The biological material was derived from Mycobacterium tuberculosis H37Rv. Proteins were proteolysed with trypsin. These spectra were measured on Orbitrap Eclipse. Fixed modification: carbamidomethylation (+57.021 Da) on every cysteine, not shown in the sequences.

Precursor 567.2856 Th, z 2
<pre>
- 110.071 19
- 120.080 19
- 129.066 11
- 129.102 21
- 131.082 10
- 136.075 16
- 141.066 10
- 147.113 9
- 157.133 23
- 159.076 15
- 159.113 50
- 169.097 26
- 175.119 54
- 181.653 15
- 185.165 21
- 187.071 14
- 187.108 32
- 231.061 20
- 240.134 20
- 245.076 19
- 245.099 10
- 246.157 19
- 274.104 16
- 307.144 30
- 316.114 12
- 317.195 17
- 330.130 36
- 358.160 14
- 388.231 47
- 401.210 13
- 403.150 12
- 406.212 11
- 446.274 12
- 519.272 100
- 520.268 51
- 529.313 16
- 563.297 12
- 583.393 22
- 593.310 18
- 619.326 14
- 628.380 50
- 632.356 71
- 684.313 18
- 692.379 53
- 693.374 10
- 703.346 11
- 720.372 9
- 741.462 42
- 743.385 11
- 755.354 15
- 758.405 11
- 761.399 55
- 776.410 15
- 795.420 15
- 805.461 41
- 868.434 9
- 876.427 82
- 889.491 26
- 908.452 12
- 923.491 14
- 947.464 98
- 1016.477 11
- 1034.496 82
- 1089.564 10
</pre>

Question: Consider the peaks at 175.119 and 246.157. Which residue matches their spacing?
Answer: The gap is 71.038, which matches alanine (A), residue mass 71.037.

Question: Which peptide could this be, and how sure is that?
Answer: VSADELMAAAR
Probability correct: 99%

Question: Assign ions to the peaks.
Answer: 519.27 = y5, 947.46 = y9, 1034.50 = y10, 876.43 = y8, 632.36 = y6, 761.40 = y7, 175.12 = y1, 159.11 = a2, 388.23 = y4, 187.11 = b2, 169.10 = b2-H2O, 240.13 = b3-H2O, 246.16 = y2, 245.08 = DE internal, 317.20 = y3, 274.10 = SAD internal, 159.08 = SA internal, 187.07 = AD internal, 358.16 = DEL internal, 316.11 = ADE internal, 403.15 = SADE internal, 743.39 = y7-H2O, 1016.48 = y10-H2O, 131.08 = SA-CO internal, 141.07 = SA-H2O internal
Probable second peptide in the scan: GAEAFHAALNTVNVCK, charge 3, m/z 567.95; its peaks: 129.07 = b2, 147.11 = y1, 307.14 = y2, 406.21 = y3, 619.33 = y5, 684.31 = b7, 720.37 = y6, 755.35 = b8, 868.43 = b9